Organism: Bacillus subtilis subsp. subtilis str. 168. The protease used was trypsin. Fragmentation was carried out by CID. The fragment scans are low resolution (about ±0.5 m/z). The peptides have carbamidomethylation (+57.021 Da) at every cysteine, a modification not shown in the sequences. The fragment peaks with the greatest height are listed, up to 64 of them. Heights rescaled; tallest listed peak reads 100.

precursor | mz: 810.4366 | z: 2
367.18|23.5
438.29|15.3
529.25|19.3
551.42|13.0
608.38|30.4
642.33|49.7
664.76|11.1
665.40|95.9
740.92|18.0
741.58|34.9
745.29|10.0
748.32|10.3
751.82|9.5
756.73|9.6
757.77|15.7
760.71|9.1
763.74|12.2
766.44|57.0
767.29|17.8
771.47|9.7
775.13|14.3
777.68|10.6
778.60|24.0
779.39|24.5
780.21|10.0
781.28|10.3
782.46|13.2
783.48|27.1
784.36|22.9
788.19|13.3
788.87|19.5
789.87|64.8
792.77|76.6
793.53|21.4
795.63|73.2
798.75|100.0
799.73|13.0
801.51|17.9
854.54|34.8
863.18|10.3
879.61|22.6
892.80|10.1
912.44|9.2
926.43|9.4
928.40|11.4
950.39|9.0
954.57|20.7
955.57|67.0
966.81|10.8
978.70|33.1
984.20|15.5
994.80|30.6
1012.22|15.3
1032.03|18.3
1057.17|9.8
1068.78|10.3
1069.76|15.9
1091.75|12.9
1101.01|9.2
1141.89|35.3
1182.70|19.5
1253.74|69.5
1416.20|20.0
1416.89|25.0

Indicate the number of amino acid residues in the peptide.
16 amino acid residues.

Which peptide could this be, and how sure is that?
[+43.0058]-GEVEAIVLTGGLAYGK
Confidence in the match: 90%

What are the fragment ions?
367.18: y3 | 438.29: y4 | 529.25: b5 | 551.42: y5 | 608.38: y6 | 642.33: b6 | 665.40: y7 | 741.58: b7 | 760.71: y15 2+ | 766.44: y8 | 767.29: y8 13C | 801.51: p-H2O 2+ | 854.54: b8 | 879.61: y9 | 955.57: b9 | 978.70: y10 | 1069.76: b11 | 1091.75: y11 | 1182.70: b12 | 1253.74: b13 | 1416.89: b14

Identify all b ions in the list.
b5, b6, b7, b8, b9, b11, b12, b13 and b14.

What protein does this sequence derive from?
Probable butyrate kinase (buk, P54532), residues 300 to 315.

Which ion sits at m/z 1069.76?
That peak, m/z 1069.76, is b11: the first 11 residues (GEVEAIVLTGG), charge 1+.